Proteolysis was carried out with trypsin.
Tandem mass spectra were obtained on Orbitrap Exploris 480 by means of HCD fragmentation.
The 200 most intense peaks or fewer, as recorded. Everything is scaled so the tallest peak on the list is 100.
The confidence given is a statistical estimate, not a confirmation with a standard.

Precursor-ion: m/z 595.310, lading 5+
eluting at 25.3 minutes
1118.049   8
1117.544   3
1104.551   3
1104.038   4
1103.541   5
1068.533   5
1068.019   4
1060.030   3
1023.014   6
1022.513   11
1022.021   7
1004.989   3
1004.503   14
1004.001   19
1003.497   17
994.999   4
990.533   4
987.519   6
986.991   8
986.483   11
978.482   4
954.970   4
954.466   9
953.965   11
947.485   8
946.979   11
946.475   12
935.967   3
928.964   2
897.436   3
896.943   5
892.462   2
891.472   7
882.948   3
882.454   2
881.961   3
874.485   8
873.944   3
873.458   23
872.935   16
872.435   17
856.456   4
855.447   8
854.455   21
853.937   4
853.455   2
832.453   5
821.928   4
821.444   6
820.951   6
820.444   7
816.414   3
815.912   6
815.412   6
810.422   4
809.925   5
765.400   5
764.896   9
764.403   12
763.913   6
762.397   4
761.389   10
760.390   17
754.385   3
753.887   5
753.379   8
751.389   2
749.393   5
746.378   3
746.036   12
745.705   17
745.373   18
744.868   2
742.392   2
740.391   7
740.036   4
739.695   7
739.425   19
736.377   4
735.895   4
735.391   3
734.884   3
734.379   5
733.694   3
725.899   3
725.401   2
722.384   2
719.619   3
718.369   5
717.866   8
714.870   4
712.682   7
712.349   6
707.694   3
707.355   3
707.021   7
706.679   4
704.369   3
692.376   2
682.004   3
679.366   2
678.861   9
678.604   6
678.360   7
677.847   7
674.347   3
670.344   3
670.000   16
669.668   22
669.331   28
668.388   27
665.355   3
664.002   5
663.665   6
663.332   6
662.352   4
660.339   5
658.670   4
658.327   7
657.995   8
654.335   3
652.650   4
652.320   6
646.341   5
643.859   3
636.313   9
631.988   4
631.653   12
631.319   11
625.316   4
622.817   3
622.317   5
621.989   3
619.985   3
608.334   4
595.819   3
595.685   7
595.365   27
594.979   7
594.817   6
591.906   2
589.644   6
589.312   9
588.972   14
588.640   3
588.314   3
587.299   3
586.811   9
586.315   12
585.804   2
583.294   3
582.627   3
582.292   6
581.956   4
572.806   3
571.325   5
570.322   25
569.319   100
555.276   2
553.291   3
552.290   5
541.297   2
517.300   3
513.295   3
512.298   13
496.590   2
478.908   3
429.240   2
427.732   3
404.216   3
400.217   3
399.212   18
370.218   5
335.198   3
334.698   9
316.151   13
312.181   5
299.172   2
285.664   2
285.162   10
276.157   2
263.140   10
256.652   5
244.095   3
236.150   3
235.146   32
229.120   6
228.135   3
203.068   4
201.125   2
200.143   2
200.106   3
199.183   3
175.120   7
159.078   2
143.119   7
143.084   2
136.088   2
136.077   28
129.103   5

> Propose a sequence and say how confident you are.
VYTFEKRPEFHALSGENLDAVGLSHR [99%]

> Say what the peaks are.
y1+ at 175.120 | y2+ at 312.181 | y3+ at 399.212 | y3++ at 200.106 | y4+ at 512.298 | y4++ at 256.652 | y5+ at 569.319 | y5++ at 285.162 | y6+ at 668.388 | y6++ at 334.698 | y7+ at 739.425 | y7++ at 370.218 | y8+ at 854.455 | y8++ at 427.732 | y10++ at 541.297 | y11+++ at 404.216 | y13++ at 677.847 | y14++ at 734.379 | b2+ at 263.140 | b11++ at 717.866 | b11+++ at 478.908 | b12++ at 753.379 | b13++ at 809.925 | b14++ at 853.455 | b15++ at 881.961 | b15+++ at 588.314 | b16++ at 946.475 | b16+++ at 631.319 | b17++ at 1003.497 | b17+++ at 669.331 | b18++ at 1060.030 | b18+++ at 707.021 | b19++ at 1117.544 | b19+++ at 745.373 | y5-NH3+ at 552.290 | y5-H2O++ at 276.157 | y12-H2O++ at 625.316 | b12-NH3++ at 744.868 | b17-NH3++ at 994.999 | a2+ at 235.146 | precursor-NH3^5 at 591.906 | int(LS) at 201.125 | int(NL) at 228.135 | int(LD) at 229.120 | int(EN) at 244.095 | immonium Y at 136.077 | a2+ iso1 at 236.150 | y5++ iso1 at 285.664 | y6++ iso1 at 335.198 | y3+ iso1 at 400.217 | y5-NH3+ iso1 at 553.291 | y5+ iso1 at 570.322 | y5+ iso2 at 571.325 | b16+++ iso1 at 631.653 | b16+++ iso2 at 631.988 | b17+++ iso1 at 669.668 | b17+++ iso2 at 670.000 | b18+++ iso1 at 707.355 | b18+++ iso2 at 707.694 | b11++ iso1 at 718.369 | y14++ iso1 at 734.884 | y14++ iso2 at 735.391 | y14++ iso3 at 735.895 | b19+++ iso1 at 745.705 | b19+++ iso2 at 746.036 | b19+++ iso3 at 746.378 | b12++ iso1 at 753.887 | b12++ iso2 at 754.385 | b13++ iso1 at 810.422 | b16++ iso1 at 946.979 | b16++ iso2 at 947.485 | b17++ iso1 at 1004.001 | b17++ iso2 at 1004.503 | b19++ iso1 at 1118.049
Probably co-isolated: SDILNEIQEK (2+), giving b2+ at 203.068 | b3+ at 316.151 | y4+ at 517.300 | y5+ at 646.341 | y6+ at 760.390